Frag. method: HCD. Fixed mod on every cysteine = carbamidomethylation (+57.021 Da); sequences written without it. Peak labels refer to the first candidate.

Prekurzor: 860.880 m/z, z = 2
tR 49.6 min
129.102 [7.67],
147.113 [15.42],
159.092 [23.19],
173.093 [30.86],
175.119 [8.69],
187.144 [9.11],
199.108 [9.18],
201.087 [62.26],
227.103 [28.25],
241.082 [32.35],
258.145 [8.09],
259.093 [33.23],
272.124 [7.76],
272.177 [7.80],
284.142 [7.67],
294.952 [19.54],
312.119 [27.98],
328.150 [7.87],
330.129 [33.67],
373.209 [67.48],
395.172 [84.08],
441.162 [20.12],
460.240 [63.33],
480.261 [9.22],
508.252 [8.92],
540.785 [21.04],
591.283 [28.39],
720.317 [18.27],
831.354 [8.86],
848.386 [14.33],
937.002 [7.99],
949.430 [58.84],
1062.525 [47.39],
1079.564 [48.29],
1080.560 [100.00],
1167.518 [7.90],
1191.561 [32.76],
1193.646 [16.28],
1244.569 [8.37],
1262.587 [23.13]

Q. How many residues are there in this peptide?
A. 15 residues long.

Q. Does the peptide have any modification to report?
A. Nope.

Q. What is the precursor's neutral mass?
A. The calculation (m/z − 1.00728) × 2 returns 1719.745 Da.

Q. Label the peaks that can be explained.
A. {"y1-H2O": 129.102, "y1": 147.113, "a2": 173.093, "PE-CO internal": 199.108, "b2": 201.087, "PE internal": 227.103, "EE-H2O internal": 241.082, "y2-H2O": 258.145, "EE internal": 259.093, "b3-H2O": 312.119, "b3": 330.129, "y3": 373.209, "b4-H2O": 441.162, "y4": 460.240, "y5": 591.283, "y6": 720.317, "y7-NH3": 831.354, "y7": 848.386, "y8": 949.430, "y9": 1062.525, "y10": 1191.561, "y11-H2O": 1244.569, "y11": 1262.587}

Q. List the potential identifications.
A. {"AEEEAELTQEMSPEK": 0.99}

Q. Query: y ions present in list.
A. y1, y3, y4, y5, y6, y7, y8, y9, y10 and y11.

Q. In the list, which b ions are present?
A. b2 and b3.